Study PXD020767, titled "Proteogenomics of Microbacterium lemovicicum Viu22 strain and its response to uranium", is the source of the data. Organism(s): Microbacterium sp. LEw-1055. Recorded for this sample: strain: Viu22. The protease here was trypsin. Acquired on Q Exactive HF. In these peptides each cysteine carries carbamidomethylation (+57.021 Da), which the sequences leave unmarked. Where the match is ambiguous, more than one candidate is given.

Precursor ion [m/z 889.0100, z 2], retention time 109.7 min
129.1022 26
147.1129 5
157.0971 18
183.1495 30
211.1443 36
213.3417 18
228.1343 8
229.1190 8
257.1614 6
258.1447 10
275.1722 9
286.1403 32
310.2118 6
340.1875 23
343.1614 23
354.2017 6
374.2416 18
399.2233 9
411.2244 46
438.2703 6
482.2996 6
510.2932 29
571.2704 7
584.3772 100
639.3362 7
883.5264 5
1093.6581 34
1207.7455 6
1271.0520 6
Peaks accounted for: 129.1022 = y1-H2O | 147.1129 = y1 | 157.0971 = internal-GV | 183.1495 = internal-LP-CO | 211.1443 = internal-LP | 228.1343 = internal-VQ | 229.1190 = internal-DL | 257.1614 = y2-H2O | 258.1447 = a3 | 275.1722 = y2 | 286.1403 = b3 | 310.2118 = internal-VPI | 340.1875 = internal-ELP | 343.1614 = b4 | 374.2416 = y3 | 399.2233 = internal-LGVE | 411.2244 = internal-PLEA | 438.2703 = internal-PIVQ | 510.2932 = internal-PLEAV | 571.2704 = b6 | 584.3772 = y5 | 883.5264 = y8 | 1093.6581 = y10
Potential peptides:
#1 GDLGVELPLEAVPIVQK - 99%
Modifications: none
Formula: C81H137N19O25
Mass error: +1.2 ppm
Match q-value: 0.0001
Neutral mass: 1776.005 Da